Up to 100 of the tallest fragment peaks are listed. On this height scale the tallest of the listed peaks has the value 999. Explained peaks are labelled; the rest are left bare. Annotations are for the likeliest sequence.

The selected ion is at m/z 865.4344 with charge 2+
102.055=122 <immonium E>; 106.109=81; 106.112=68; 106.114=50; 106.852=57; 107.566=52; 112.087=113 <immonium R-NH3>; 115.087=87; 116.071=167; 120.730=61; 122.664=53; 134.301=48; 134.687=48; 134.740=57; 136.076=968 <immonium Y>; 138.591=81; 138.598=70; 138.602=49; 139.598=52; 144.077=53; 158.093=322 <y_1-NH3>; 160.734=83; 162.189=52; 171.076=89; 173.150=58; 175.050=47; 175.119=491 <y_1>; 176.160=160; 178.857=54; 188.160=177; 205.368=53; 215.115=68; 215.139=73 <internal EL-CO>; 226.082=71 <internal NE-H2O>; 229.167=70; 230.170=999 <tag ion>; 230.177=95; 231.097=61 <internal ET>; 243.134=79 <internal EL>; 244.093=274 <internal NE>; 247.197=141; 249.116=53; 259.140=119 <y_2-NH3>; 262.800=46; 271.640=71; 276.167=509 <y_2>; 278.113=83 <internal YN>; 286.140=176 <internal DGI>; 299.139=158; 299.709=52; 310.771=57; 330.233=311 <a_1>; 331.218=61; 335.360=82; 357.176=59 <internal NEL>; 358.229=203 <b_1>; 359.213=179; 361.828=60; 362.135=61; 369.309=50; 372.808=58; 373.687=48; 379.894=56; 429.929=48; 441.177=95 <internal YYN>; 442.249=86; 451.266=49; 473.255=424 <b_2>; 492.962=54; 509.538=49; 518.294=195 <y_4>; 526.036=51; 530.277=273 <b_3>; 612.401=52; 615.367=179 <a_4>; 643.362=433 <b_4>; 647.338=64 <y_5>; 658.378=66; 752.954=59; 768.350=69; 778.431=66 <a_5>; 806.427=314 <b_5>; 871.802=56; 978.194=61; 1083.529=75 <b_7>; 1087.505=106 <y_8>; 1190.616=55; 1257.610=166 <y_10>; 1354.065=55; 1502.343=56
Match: [TMT6plex]-QDGIYYNELETR, almost certain, 99%
Modified residues: a TMT 6/10/11-plex tag on the N-terminus
Elemental formula: C73[13C]4H117N18[15N]O26
Calculated monoisotopic mass: 1728.8522 Da
Error: +1.2 ppm
Explained intensity: 64%
Backbone bonds with an ion: 9 of 11
Source protein: RNA polymerase II-associated factor 1 homolog (atms, Q9VN55)
Residues: 317-328
Precursor neutral mass: 1728.854 Da

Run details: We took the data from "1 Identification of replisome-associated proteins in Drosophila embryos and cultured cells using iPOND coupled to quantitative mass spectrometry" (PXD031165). organism=Drosophila melanogaster. Digestion protease: trypsin. Spectra were acquired by HCD fragmentation.